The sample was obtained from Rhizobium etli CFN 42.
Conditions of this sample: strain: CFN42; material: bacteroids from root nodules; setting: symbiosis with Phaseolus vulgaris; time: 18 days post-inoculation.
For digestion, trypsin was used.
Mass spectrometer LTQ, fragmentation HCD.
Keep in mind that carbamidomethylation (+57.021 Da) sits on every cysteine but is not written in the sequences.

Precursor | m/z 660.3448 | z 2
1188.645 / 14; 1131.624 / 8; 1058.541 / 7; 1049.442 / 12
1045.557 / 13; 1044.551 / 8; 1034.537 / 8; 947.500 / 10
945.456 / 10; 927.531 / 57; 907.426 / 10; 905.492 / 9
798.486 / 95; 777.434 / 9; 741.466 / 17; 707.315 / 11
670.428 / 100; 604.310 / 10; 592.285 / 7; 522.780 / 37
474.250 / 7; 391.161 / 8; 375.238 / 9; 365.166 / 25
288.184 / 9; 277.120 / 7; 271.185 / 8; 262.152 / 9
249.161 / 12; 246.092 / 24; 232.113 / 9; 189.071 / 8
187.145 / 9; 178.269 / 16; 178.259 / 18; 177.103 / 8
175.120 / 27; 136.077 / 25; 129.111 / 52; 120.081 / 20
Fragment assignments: {"175.120": "y1 +R", "262.152": "y2 +S", "375.238": "y3 +I", "670.428": "y6 +PVV", "741.466": "y7 +A", "798.486": "y8 +G", "927.531": "y9 +E", "1131.624": "y11 +GF", "1188.645": "y12 +G", "189.071": "b2 +MG", "246.092": "b3 +G", "945.456": "b10", "1058.541": "b11 +I", "277.120": "int. FE", "391.161": "int. GGFE", "120.081": "immonium F"}
Matches:
#1 MGGFEGAPVVISR (confidence 99%)
Modified residues: none | Molecular formula: C58H94N16O17S | Matched intensity: 55% | Protein match: Probable aminomethyltransferase protein (RHE_PE00406, Q2K145) | Residues: 591-603 | Neutral mass: 1318.675 Da